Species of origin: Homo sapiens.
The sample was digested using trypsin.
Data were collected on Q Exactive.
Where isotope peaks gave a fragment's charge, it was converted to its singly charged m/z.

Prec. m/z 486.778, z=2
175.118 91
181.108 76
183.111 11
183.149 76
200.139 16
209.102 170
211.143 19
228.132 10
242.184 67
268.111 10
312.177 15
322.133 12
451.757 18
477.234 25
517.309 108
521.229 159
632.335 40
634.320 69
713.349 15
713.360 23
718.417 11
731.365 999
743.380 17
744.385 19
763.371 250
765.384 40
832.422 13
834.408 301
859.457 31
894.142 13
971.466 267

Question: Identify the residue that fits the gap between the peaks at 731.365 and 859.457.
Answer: Delta = 128.092; match: lysine (K) (residue mass 128.095).

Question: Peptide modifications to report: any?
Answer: Negative.

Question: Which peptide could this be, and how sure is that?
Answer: LKPLSGSDR [near certain, 99%]

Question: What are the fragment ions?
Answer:
  175.12 y1
  183.15 int. PL-CO
  211.14 int. PL
  242.18 b2
  521.23 y5
  713.36 y7-H2O
  731.37 y7
  859.46 y8

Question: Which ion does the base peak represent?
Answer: m/z 731.365 is labelled y7, which refers to the last 7 residues (PLSGSDR), charge 1+.

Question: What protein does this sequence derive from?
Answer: RANBP2-like and GRIP domain-containing protein 1 (RGPD1, P0DJD0), residues 1104 to 1112; number of other genes with the same peptide: 6.

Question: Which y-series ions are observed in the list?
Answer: y1, y5, y7 and y8.